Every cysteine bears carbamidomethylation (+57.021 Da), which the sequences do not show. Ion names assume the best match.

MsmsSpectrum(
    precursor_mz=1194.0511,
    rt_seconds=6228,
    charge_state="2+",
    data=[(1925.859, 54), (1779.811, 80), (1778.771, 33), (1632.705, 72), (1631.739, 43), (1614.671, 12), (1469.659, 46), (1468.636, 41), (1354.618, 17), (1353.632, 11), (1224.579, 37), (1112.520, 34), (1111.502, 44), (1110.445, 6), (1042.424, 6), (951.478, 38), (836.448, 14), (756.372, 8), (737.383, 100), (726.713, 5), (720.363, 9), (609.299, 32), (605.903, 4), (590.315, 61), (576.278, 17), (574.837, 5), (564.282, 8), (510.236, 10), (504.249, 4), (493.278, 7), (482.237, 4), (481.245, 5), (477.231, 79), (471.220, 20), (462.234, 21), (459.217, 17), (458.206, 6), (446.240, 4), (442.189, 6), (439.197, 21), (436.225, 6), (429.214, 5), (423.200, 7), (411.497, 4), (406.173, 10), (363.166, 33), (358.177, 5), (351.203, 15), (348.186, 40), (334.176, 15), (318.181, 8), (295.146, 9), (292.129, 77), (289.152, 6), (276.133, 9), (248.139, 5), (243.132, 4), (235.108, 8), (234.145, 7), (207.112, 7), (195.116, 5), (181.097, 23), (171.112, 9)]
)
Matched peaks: 234.145: y2 +SK; 348.186: y3 +N; 477.231: y4 +E; 590.315: y5 +I; 737.383: y6 +F; 836.448: y7 +V; 951.478: y8 +D; 1111.502: y9 +C; 1224.579: y10 +L; 1353.632: y11 +E; 1468.636: y12 +D; 1631.739: y13 +Y; 1778.771: y14 +F; 1925.859: y15 +F; 171.112: b2 +VA; 334.176: b3 +Y; 462.234: b4 +Q; 609.299: b5 +F; 756.372: b6 +F; 459.217: y4-H2O; 720.363: y6-NH3; 1614.671: y13-NH3; 1632.705: b13-H2O; 207.112: internal-AY-CO; 235.108: internal-AY; 243.132: internal-EL; 248.139: internal-QF-CO; 276.133: internal-QF; 292.129: internal-YQ; 295.146: internal-FF; 363.166: internal-AYQ; 423.200: internal-QFF; 439.197: internal-YQF; 458.206: internal-FFY; 510.236: internal-AYQF
Match: VAYQFFYDELCDVFIENSK
Confidence in the match: confident, 99%
Formula: C111H155N23O34S | Theoretical neutral mass: 2386.0828 Da | Precursor mass error: +2.1 ppm | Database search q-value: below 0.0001 | Protein match: Valine--tRNA ligase, mitochondrial (SMACR_05409, A0A8S8ZMW2) | Location: 835-853 | Protein's organism: Sordaria macrospora

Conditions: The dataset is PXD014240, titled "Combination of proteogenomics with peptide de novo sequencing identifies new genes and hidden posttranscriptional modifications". Organism(s): Sordaria macrospora. Sample details: strain: R19027 (wild type); genotype: wild type; genome: PRJNA391581; material: mycelium; time: 7 days; medium: BMM liquid medium; method: trypsin digestion, pH 8. Protease: trypsin.